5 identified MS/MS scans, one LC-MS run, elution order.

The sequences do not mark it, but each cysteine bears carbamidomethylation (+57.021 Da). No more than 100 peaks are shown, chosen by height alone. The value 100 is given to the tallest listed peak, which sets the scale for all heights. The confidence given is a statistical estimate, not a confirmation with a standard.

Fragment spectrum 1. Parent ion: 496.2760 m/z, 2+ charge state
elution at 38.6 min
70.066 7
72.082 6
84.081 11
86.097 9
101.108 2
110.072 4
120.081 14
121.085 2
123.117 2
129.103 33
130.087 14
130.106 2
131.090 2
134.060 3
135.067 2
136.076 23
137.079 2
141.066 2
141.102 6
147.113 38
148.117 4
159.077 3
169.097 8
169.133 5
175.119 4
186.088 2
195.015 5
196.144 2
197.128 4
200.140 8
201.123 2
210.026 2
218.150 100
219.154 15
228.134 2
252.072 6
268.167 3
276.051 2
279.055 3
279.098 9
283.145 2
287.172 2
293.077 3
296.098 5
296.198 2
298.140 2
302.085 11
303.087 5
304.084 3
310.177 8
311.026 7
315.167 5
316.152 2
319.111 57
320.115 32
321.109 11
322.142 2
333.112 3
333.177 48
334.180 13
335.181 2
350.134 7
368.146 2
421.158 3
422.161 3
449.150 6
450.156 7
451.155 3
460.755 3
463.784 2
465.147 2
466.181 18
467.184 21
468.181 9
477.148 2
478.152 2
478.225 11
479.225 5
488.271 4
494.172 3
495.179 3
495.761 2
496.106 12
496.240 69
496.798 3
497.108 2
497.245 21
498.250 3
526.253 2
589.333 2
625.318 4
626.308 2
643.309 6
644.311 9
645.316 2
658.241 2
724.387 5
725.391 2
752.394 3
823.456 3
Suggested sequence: APVVVTDYK
Est. probability: 99%
Modified residues: none; Calculated mass: 990.5386 Da; Error: -1.2 ppm; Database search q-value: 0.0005; Taxon: Ectocarpus siliculosus; Order not fixed by the main ion series: T6-D7
Peak identities: 70.066 imm P | 72.082 imm V | 84.081 imm K-NH3 | 101.108 imm K | 129.103 y1-H2O | 130.087 y1-NH3 | 130.106 y1-H2O M+1 | 131.090 y1-NH3 M+1 | 136.076 imm Y | 137.079 imm Y M+1 | 141.102 a2 | 147.113 y1 | 148.117 y1 M+1 | 169.097 b2 | 268.167 b3 | 310.177 y2 | 460.755 y8++ | 526.253 y4 | 625.318 y5 | 724.387 y6 | 725.391 y6 M+1 | 823.456 y7

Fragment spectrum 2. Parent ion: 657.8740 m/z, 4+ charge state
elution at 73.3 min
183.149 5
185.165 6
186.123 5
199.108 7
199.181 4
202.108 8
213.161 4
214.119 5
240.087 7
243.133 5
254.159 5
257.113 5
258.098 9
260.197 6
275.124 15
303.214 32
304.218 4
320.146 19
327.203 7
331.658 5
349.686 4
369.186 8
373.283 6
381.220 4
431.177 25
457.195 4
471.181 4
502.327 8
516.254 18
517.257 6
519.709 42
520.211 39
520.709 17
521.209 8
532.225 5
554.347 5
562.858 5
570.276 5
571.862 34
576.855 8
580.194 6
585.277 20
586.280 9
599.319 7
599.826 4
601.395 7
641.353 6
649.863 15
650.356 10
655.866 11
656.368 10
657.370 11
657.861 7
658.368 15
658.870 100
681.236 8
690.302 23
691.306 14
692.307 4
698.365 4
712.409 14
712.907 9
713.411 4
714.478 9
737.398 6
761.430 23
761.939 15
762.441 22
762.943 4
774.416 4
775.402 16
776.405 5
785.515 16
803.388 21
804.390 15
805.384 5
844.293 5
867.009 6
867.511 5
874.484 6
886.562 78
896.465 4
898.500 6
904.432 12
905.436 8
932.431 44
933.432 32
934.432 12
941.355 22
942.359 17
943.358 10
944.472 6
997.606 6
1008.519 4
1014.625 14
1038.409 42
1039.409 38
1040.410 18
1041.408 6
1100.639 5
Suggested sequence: TPEEIKPTPIVIIEGLHPFVDKR
Est. probability: 99%
Modified residues: none; Calculated mass: 2627.4687 Da; Error: -0.7 ppm; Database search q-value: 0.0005; Taxon: Ectocarpus siliculosus; Order not fixed by the main ion series: T1-P2, P7-T8, P9-V11, E14-L16, P18-D21, K22-R23
Peak identities: 199.108 b2 | 303.214 y2 | 304.218 y2 M+1 | 349.686 b6++ | 381.220 y6++ | 457.195 b4 | 570.276 b5 | 599.319 y10++ | 599.826 y10++ M+1 | 655.866 y11++ | 656.368 y11++ M+1 | 698.365 b6 | 712.409 y12++ | 712.907 y12++ M+1 | 713.411 y12++ M+2 | 761.430 y6 | 762.441 y6 M+1 | 867.009 y15++ | 867.511 y15++ M+1 | 896.465 b8 | 898.500 y7

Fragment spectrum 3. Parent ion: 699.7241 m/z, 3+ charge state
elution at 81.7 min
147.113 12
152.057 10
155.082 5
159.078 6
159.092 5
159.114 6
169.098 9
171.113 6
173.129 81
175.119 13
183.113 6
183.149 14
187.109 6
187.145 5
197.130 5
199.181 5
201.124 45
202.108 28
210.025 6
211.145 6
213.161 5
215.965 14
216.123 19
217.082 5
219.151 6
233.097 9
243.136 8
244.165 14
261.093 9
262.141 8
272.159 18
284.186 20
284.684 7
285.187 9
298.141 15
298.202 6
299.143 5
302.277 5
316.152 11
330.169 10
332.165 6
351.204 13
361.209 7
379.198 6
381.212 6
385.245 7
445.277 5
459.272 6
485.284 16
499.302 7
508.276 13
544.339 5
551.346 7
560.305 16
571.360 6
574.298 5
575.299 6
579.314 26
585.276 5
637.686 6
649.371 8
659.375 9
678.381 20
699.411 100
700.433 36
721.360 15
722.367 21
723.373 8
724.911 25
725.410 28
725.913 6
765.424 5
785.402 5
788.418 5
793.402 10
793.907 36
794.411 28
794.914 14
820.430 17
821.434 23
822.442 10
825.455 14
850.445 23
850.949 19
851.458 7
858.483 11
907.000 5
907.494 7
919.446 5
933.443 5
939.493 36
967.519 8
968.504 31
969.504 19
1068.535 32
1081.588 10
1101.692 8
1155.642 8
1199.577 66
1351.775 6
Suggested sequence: SALLYTPPVSPLAQVN[Deamidated]GQIK
Est. probability: 90%
Modified residues: deamidation on N16; Calculated mass: 2096.1518 Da; Error: -0.6 ppm; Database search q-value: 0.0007; Taxon: Ectocarpus siliculosus; Order not fixed by the main ion series: S1-A2, Y5-T6, P8-V9, S10-L12, A13-Q14, G17-I19
Peak identities: 147.113 y1 | 159.078 b2 | 244.165 a3 | 272.159 b3 | 385.245 b4 | 445.277 y4 | 560.305 y5 | 649.371 b6 | 659.375 y6 | 724.911 y14++ | 725.410 y14++ M+1 | 725.913 y14++ M+2 | 825.455 b8-H2O | 858.483 y8 | 1155.642 y11 | 1351.775 y13

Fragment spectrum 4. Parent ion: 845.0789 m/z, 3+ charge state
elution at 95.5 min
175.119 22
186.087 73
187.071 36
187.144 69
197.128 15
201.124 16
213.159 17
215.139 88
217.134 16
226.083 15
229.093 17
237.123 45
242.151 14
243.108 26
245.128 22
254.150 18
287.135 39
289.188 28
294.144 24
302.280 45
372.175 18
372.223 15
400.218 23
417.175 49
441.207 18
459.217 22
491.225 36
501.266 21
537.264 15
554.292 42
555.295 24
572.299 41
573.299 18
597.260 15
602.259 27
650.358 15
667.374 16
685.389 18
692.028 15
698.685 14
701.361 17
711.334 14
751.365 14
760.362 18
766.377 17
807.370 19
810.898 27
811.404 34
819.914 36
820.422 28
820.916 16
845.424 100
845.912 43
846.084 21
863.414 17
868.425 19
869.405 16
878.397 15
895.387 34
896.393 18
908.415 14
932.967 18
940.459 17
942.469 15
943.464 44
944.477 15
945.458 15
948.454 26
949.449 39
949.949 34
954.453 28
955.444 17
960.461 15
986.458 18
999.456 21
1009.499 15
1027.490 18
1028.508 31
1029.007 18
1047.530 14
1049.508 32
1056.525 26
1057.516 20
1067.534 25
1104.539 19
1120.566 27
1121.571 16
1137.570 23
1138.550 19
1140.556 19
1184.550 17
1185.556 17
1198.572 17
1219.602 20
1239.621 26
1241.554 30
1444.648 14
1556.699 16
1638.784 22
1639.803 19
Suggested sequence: LTGQTAIEQ[Deamidated]LTSGHLSPFGDGQGAF
Est. probability: 90%
Modified residues: deamidation on Q9; Calculated mass: 2532.2132 Da; Error: +0.6 ppm; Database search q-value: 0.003; Taxon: Ectocarpus siliculosus; Order not fixed by the main ion series: L1-T2, G3-Q4, E8-Q9, L10-S16, P17-G21
Peak identities: 187.144 a2 | 197.128 b2-H2O | 215.139 b2 | 237.123 y2 | 243.108 internal GQG | 254.150 b3-H2O | 287.135 internal TGQ | 294.144 y3 | 372.175 internal IEQ[Deamidated] | 372.223 a4 | 400.218 b4 | 417.175 internal PFGD | 501.266 b5 | 554.292 b6-H2O | 555.295 b6-H2O M+1 | 572.299 b6 | 573.299 b6 M+1 | 602.259 internal PFGDGQ | 667.374 b7-H2O | 685.389 b7 | 711.334 b14-NH3++ | 810.898 b16-H2O++ | 811.404 b16-NH3++ | 819.914 b16++ | 820.422 b16++ M+1 | 895.387 y9 | 896.393 y9 M+1 | 932.967 b18-H2O++ | 943.464 b9 | 1047.530 b21-H2O++ | 1056.525 b21++ | 1120.566 b22++ | 1140.556 b11-NH3 | 1184.550 b24++

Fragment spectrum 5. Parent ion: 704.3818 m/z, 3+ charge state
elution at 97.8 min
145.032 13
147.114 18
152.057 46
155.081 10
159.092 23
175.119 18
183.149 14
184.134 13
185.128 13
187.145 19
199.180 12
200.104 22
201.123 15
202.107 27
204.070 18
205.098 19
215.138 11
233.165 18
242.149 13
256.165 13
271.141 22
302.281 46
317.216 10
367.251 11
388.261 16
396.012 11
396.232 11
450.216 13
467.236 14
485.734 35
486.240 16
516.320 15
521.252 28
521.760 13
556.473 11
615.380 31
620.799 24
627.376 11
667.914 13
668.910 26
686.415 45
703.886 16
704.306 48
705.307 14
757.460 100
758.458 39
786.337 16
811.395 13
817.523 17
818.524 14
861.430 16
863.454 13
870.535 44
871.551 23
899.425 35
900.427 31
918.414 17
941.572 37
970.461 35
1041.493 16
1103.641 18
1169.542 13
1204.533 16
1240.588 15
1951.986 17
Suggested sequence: GPPANYDAIAAQAIAAVQAGLK at M+1
Est. probability: 98%
Modified residues: none; Calculated mass: 2109.1219 Da; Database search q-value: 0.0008; Taxon: Ectocarpus siliculosus; Order not fixed by the main ion series: G1-P2, P3-A8, V17-A19, G20-L21
Peak identities: 147.114 y1 | 155.081 b2 | 242.149 internal AAV | 256.165 internal AIA | 271.141 internal AAQ | 317.216 y3 | 615.380 y6 | 686.415 y7 | 757.460 y8 | 758.458 y8 M+1 | 786.337 b8 | 870.535 y9 | 899.425 b9 | 900.427 b9 M+1 | 941.572 y10 | 970.461 b10 | 1041.493 b11 | 1169.542 b12 | 1240.588 b13

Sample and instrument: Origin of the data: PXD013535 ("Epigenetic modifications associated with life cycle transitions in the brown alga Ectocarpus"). In terms of species, the sample is from Ectocarpus siliculosus. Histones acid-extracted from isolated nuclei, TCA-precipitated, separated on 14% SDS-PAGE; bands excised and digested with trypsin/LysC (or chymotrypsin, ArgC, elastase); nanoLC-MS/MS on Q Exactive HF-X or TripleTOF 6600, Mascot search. Conditions of this sample: strain: Ec32; material: histones from isolated nuclei; extract: acid-extracted histones, SDS-PAGE gel band, protease digest. The protease here was trypsin. Recorded with HCD fragmentation (instrument: Q Exactive HF-X).